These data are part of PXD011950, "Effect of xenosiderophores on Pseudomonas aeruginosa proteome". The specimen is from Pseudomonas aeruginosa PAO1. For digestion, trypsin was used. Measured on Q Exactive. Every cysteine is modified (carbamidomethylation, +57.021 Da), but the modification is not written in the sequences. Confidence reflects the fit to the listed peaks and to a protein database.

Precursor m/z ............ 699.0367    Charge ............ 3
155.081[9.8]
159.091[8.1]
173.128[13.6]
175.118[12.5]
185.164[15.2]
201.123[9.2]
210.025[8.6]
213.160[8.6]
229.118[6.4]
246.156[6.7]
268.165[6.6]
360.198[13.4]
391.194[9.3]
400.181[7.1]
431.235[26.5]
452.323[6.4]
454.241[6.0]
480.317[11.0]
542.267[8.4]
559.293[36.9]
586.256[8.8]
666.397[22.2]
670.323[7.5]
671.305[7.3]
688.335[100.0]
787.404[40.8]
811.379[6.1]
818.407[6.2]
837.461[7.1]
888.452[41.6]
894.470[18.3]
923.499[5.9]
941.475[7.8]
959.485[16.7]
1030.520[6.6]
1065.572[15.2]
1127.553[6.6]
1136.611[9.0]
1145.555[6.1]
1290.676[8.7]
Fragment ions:
  175.118 y1
  246.156 y2
  360.198 y3
  431.235 y4
  559.293 y5
  688.335 y6
  787.404 y7
  888.452 y8
  959.485 y9
  1030.520 y10
  1145.555 y11
  213.160 b2
  480.317 b5
  666.397 b6
  837.461 b8
  1065.572 b10
  1136.611 b11
  542.267 y5-NH3
  670.323 y6-H2O
  671.305 y6-NH3
  941.475 y9-H2O
  1290.676 b13-H2O
  185.164 a2
  452.323 a5
  155.081 internal-GP
  173.128 internal-TV-CO
  201.123 internal-TV
  229.118 internal-LD
  268.165 internal-LGP
  400.181 internal-GNLD
  454.241 internal-GPLW
  159.091 immonium W
Peptide: VLGPLWGNLDAATVEQANAR (firm)
Precursor mass error: +1.2 ppm
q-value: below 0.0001
From protein: Putative aliphatic sulfonates-binding protein (PA2594, Q9I0P3)
Residues: 255-274
Precursor neutral mass: 2094.088 Da
Order not fixed by the main ion series: V1-L2, G3-L5, G7-N8